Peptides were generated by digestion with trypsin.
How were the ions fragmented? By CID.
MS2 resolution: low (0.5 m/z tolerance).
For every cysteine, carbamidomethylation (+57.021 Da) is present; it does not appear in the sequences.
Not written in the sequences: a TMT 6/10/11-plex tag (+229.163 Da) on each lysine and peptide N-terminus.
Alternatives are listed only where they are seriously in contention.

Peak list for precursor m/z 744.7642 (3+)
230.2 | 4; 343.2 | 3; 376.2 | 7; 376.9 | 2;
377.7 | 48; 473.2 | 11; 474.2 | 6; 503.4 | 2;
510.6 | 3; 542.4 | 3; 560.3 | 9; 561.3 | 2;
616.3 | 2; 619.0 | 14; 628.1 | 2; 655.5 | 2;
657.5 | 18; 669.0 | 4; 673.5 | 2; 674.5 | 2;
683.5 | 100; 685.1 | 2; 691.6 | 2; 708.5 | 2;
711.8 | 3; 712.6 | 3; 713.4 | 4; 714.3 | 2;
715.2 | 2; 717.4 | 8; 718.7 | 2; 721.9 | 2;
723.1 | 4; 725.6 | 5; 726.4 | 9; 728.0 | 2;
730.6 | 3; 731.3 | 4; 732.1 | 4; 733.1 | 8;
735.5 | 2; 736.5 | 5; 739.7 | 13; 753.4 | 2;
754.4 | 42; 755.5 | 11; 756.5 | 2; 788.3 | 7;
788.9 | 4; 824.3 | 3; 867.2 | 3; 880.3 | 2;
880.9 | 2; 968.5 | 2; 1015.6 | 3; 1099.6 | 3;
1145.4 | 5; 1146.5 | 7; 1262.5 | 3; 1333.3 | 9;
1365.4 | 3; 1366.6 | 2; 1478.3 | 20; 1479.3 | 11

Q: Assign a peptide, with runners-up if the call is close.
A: ARPAQAPVSEELPPSPK, 0.99

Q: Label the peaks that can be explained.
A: b11++ (683.5), y5++ or b5++ (377.7), y5 (754.4), y4 (657.5), b10++ (619.0), b12++ (739.7), y2 (473.2), y5 M+1 (755.5), y3 (560.3), b13++ (788.3), y1 (376.2), b6 (824.3), y3-H2O (542.4), b8++ (510.6), b5 (753.4), y3 M+1 (561.3)

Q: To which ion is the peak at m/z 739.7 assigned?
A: m/z 739.7 is identified as b12++, representing the first 12 residues (ARPAQAPVSEEL), charge 2+.

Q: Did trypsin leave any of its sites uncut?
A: There are none.

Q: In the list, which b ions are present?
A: b5, b6, b8, b10, b11, b12 and b13.